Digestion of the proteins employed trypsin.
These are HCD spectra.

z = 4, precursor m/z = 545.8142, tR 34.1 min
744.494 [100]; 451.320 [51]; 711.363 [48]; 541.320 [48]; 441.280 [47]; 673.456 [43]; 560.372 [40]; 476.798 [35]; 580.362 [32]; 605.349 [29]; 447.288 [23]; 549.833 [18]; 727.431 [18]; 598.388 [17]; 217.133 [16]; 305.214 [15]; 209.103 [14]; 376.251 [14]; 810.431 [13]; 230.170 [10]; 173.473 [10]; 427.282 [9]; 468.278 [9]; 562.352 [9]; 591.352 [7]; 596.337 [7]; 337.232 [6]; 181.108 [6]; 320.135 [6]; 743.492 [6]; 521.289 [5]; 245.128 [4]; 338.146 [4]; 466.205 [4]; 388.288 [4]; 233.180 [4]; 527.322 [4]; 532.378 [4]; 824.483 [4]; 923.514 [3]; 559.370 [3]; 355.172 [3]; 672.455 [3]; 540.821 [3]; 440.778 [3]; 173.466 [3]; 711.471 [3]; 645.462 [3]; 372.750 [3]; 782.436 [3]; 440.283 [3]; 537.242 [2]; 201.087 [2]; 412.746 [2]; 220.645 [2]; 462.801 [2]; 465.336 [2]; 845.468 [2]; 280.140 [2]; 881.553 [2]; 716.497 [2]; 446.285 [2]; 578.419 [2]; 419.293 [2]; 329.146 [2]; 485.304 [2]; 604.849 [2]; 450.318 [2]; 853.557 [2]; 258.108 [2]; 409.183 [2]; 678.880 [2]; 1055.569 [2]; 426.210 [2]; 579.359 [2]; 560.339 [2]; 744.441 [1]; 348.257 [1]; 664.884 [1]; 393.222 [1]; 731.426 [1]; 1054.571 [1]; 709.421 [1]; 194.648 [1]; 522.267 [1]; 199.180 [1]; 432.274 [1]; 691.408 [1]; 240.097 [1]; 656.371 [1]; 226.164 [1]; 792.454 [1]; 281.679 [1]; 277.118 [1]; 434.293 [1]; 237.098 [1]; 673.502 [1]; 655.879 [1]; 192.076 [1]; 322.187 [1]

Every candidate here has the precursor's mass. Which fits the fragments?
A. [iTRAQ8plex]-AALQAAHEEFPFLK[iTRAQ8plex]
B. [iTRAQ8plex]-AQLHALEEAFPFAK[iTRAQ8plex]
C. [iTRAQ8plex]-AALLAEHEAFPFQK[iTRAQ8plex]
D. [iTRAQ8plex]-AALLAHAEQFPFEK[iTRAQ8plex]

Option D, [iTRAQ8plex]-AALLAHAEQFPFEK[iTRAQ8plex]. b and y ions matched: 7 for A, 4 for B, 9 for C and 17 for D.

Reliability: 99%
Peaks accounted for: [(181.11, "int. AH-CO"), (201.09, "int. AE"), (209.10, "int. AH"), (217.13, "int. FP-CO"), (226.16, "y(1)^2"), (240.10, "int. EQ-H2O"), (245.13, "int. FP"), (258.11, "int. EQ"), (277.12, "int. FE"), (280.14, "int. AHA"), (281.68, "y(2)-H2O^2"), (305.21, "cleaved tag"), (320.14, "int. HAE-H2O"), (322.19, "int. LAH"), (329.15, "int. AEQ"), (338.15, "int. HAE"), (348.26, "a(1)"), (376.25, "b(1)"), (393.22, "int. LAHA"), (409.18, "int. AHAE"), (412.75, "y(4)^2"), (419.29, "a(2)"), (432.27, "b(6)-H2O^2"), (434.29, "y(1)-NH3"), (441.28, "b(6)^2"), (447.29, "b(2)"), (451.32, "y(1)"), (466.21, "int. HAEQ"), (476.80, "b(7)^2"), (532.38, "a(3)"), (541.32, "b(8)^2"), (560.37, "b(3)"), (562.35, "y(2)-H2O"), (580.36, "y(2)"), (605.35, "b(9)^2"), (645.46, "a(4)"), (673.46, "b(4)"), (678.88, "b(10)^2"), (709.42, "y(3)-H2O"), (716.50, "a(5)"), (727.43, "y(3)"), (744.49, "b(5)"), (824.48, "y(4)"), (853.56, "a(6)"), (881.55, "b(6)")]